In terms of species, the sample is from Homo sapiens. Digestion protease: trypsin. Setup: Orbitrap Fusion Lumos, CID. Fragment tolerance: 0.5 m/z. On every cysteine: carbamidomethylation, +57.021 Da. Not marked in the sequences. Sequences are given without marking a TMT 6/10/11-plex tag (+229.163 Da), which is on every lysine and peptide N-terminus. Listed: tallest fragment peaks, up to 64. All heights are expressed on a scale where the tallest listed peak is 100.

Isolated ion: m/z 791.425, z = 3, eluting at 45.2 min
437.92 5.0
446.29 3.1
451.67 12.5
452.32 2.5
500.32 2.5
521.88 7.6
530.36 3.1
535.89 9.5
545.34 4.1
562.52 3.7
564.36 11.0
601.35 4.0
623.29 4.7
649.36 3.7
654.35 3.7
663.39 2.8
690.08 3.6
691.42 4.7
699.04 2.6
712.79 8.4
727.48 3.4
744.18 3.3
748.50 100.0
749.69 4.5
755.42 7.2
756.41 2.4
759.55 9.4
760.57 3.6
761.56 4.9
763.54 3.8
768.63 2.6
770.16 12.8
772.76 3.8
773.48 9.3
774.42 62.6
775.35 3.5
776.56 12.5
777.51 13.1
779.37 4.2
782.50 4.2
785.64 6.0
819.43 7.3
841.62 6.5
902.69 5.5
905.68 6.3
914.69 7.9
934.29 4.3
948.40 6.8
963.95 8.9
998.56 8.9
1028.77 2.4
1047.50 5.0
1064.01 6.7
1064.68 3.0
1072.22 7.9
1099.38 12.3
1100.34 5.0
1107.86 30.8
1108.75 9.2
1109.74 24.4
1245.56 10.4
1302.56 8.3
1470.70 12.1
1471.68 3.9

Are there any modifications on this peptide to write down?
No, nothing to report.

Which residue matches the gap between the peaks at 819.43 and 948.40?
Measured gap 128.97 versus residue mass 129.04: a match to glutamate (E).

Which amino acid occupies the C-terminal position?
That is arginine (R).

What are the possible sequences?
SEVKPAGPTVEQQGEMAR (very strong, 99%)

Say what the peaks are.
446.29: b2; 451.67: b4++; 500.32: b5++; 535.89: b6++; 545.34: b3; 564.36: b7++; 623.29: y11++; 663.39: b9++; 691.42: y6; 712.79: b10++; 777.51: b11++; 819.43: y7; 841.62: b12++; 902.69: b4; 914.69: y15++; 934.29: b14++; 948.40: y8; 963.95: y16++; 998.56: b15++; 1028.77: y17++; 1047.50: y9; 1064.01: b16++; 1099.38: b17++; 1109.74: b7-H2O; 1245.56: y11; 1302.56: y12; 1470.70: y14; 1471.68: y14 isotope

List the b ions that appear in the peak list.
b2, b3, b4, b5, b6, b7, b9, b10, b11, b12, b14, b15, b16 and b17.

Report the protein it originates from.
Delta-1-pyrroline-5-carboxylate synthase (ALDH18A1, P54886), residues 354 to 371.

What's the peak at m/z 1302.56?
That's y12 at m/z 1302.56, in other words the last 12 residues (GPTVEQQGEMAR), charge 1+.